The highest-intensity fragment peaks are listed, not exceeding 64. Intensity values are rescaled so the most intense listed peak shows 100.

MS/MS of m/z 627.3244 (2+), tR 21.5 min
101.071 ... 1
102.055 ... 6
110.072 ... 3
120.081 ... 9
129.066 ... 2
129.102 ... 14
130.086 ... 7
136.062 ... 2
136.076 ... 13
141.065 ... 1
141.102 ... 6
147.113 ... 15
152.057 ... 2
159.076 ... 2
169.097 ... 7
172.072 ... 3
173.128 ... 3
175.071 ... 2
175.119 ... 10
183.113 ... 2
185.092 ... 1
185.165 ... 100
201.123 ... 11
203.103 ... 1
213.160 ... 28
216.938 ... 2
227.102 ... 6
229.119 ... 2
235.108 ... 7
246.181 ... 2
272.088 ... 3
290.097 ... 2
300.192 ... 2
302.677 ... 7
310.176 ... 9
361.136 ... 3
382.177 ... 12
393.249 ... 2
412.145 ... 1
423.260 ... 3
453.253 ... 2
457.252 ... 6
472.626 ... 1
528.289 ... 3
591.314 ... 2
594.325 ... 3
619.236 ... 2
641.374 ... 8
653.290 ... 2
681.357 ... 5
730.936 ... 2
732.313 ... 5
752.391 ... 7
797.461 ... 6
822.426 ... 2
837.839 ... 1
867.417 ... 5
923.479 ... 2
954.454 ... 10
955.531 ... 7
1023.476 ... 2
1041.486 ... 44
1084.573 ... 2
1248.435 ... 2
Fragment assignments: {"147.113": "y1", "310.176": "y2", "423.260": "y3", "594.325": "y5", "681.357": "y6", "752.391": "y7", "867.417": "y8", "954.454": "y9", "1041.486": "y10", "213.160": "b2", "300.192": "b3", "129.102": "y1-H2O", "130.086": "y1-NH3", "1023.476": "y10-H2O", "185.165": "a2", "141.065": "internal AS-H2O", "159.076": "internal AS", "172.072": "internal GN", "173.128": "internal IS-CO", "175.071": "internal SS", "183.113": "internal IS-H2O", "201.123": "internal IS", "272.088": "internal SSD-H2O", "290.097": "internal SSD", "361.136": "internal SSDA", "136.076": "imm Y"}
Peptide candidates:
1. VISSDASGNIYK, probability 0.99
Elemental formula: C54H88N14O20 | Error: +3.4 ppm | Bonds covered: 9 of 11 | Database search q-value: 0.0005 | Order not shown by the fragments: V1-I2, G8-N9

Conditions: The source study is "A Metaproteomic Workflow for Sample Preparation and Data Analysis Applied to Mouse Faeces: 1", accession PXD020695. Recorded for this sample: organism: mouse gut metagenome; material: faeces. The peptides come from proteins digested with trypsin. Instrument: Q Exactive HF (fragmentation by HCD).